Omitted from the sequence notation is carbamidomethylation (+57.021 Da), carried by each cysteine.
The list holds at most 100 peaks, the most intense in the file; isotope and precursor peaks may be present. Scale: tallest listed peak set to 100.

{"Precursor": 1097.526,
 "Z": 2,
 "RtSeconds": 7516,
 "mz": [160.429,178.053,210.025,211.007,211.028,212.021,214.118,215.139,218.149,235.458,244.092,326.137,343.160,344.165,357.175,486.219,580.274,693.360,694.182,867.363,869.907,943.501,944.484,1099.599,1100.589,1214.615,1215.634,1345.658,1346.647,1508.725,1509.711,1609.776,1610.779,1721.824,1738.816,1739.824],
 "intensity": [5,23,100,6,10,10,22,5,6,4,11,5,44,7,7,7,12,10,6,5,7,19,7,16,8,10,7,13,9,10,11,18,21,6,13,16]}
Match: VNEIETYMDGVHLICTTAK
Match confidence: almost certain
Modifications: only the fixed ones
Monoisotopic mass: 2193.0446 Da
Neutral mass: 2193.037 Da
Annotation:
b2	214.118
y2	218.149
internal NE	244.092
b3-NH3	326.137
b3	343.160
b3 iso1	344.165
internal NEI	357.175
internal NEIE	486.219
y5	580.274
y6	693.360
y15++	869.907
y8	943.501
y10	1099.599
y11	1214.615
y12	1345.658
y13	1508.725
y14	1609.776
y14 iso1	1610.779
y15	1738.816
y15 iso1	1739.824

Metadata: The sample analysed here came from Escherichia coli. Protease for the digest: trypsin. Acquisition was done on Q Exactive.